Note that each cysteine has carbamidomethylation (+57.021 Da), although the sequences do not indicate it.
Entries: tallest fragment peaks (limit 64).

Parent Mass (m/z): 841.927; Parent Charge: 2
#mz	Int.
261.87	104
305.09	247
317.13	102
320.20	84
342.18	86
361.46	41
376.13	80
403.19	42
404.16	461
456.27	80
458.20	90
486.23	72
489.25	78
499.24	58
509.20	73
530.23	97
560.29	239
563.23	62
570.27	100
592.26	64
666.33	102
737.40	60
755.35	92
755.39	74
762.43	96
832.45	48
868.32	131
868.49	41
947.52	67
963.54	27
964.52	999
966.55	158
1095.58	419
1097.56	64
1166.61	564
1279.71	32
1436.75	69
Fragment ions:
b3: 305.09
int CGV: 317.13
int MPL: 342.18
b4: 404.16
b5-H2O: 499.24
b6-H2O: 570.27
y6-NH3: 666.33
y9-NH3: 947.52
y9: 964.52
y10: 1095.58
y11: 1166.61
y12: 1279.71
Rank 1: SCGVIAMPLAAQATHR - strong
Modifications: only the fixed ones | Formula: C70H119N23O21S2 | Calculated monoisotopic mass: 1681.8392 Da | Matched intensity: 61% | Organism: Mus musculus | Stretches of unproven order: S1-G3, P8-R16

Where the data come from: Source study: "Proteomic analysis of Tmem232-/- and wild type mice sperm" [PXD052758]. Sample organism: Mus musculus. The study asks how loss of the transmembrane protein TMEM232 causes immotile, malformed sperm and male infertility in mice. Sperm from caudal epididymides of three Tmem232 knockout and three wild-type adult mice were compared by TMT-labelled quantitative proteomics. Recorded for this sample: material: sperm from caudal epididymis; time: 8 weeks old; multiplexed genotypes: Tmem232 knockout and wild type. Digestion was done with trypsin. The instrument used was timsTOF Pro. These are deconvoluted peaks, so an ion of higher charge, the precursor included, can appear at its 1+ m/z.